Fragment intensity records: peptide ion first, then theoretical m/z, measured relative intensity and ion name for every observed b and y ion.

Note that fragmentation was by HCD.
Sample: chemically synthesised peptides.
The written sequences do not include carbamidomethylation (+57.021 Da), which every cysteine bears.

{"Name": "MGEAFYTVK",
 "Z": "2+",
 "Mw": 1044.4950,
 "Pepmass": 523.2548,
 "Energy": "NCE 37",
 "ms2": [[147.113,56.0,"y1"],[189.069,82.0,"b2"],[246.181,44.0,"y2"],[318.112,28.0,"b3"],[329.184,2.0,"y5^2"],[347.229,80.0,"y3"],[389.149,5.0,"b4"],[510.292,63.0,"y4"],[657.361,43.0,"y5"],[728.398,50.0,"y6"],[857.440,22.0,"y7"],[914.462,100.0,"y8"]]}

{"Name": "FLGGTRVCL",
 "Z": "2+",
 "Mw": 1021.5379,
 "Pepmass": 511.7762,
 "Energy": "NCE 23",
 "ms2": [[132.102,2.0,"y1"],[261.160,25.0,"b2"],[292.133,2.0,"y2"],[318.181,2.0,"b3"],[438.242,5.0,"y8^2"],[446.229,2.0,"b8^2"],[648.350,1.0,"y5"],[705.371,4.0,"y6"],[731.420,3.0,"b7"],[762.393,100.0,"y7"],[875.477,8.0,"y8"],[891.451,2.0,"b8"]]}

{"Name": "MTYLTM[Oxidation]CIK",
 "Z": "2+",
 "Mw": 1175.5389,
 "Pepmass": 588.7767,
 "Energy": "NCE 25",
 "ms2": [[147.113,10.0,"y1"],[233.095,50.0,"b2"],[260.197,2.0,"y2"],[391.201,3.0,"y6^2"],[396.159,21.0,"b3"],[420.228,6.0,"y3"],[472.733,32.0,"y7^2"],[509.243,5.0,"b4"],[523.256,13.0,"y8^2"],[567.263,15.0,"y4"],[610.291,2.0,"b5"],[668.311,80.0,"y5"],[781.395,63.0,"y6"],[944.458,100.0,"y7"],[1030.441,1.0,"b8"],[1045.506,35.0,"y8"]]}

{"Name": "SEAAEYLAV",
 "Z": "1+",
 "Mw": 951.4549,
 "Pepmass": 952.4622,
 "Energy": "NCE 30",
 "ms2": [[189.123,11.0,"y2"],[217.082,26.0,"b2"],[288.119,100.0,"b3"],[359.156,73.0,"b4"],[488.199,73.0,"b5"],[651.262,59.0,"b6"],[764.346,14.0,"b7"]]}

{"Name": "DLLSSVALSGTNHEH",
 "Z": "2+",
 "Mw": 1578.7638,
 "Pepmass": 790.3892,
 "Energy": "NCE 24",
 "ms2": [[156.077,12.0,"y1"],[229.118,41.0,"b2"],[285.119,4.0,"y2"],[342.202,33.0,"b3"],[422.178,6.0,"y3"],[429.234,21.0,"b4"],[516.266,6.0,"b5"],[532.760,2.0,"y10^2"],[536.221,7.0,"y4"],[576.276,8.0,"y11^2"],[615.335,14.0,"b6"],[619.792,38.0,"y12^2"],[637.269,9.0,"y5"],[676.334,38.0,"y13^2"],[686.372,28.0,"b7"],[694.290,48.0,"y6"],[732.876,5.0,"y14^2"],[781.322,82.0,"y7"],[799.456,13.0,"b8"],[886.488,7.0,"b9"],[894.406,54.0,"y8"],[965.444,100.0,"y9"],[1064.512,25.0,"y10"],[1151.544,23.0,"y11"],[1238.576,26.0,"y12"],[1351.660,2.0,"y13"],[1424.702,2.0,"b14"]]}

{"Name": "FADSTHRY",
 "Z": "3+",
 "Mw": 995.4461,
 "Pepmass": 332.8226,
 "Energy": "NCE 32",
 "ms2": [[182.081,2.0,"y1"],[219.113,4.0,"b2"],[238.124,45.0,"y3^2"],[288.648,28.0,"y4^2"],[332.164,22.0,"y5^2"],[338.182,44.0,"y2"],[389.678,20.0,"y6^2"],[425.196,4.0,"y7^2"],[475.241,100.0,"y3"],[576.289,54.0,"y4"],[663.321,79.0,"y5"],[778.348,36.0,"y6"]]}

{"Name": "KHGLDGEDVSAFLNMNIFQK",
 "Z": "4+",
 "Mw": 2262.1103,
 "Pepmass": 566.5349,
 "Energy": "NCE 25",
 "ms2": [[147.113,18.0,"y1"],[268.166,2.0,"y4^2"],[275.171,6.0,"y2"],[276.150,2.0,"b5^2"],[369.182,2.0,"b7^2"],[390.707,8.0,"y6^2"],[422.240,24.0,"y3"],[426.696,4.0,"b8^2"],[447.729,6.0,"y7^2"],[476.230,18.0,"b9^2"],[504.271,4.0,"y8^2"],[519.746,14.0,"b10^2"],[535.324,18.0,"y4"],[555.265,70.0,"b11^2"],[608.315,2.0,"b6"],[613.324,2.0,"y10^2"],[628.799,100.0,"b12^2"],[649.367,44.0,"y5"],[685.341,30.0,"b13^2"],[737.358,2.0,"b7"],[742.362,32.0,"b14^2"],[780.407,24.0,"y6"],[807.883,8.0,"b15^2"],[852.385,10.0,"b8"],[864.904,14.0,"b16^2"],[894.450,38.0,"y7"],[921.446,4.0,"b17^2"],[951.453,6.0,"b9"],[1007.534,6.0,"y8"],[1109.522,16.0,"b11"],[1256.591,4.0,"b12"]]}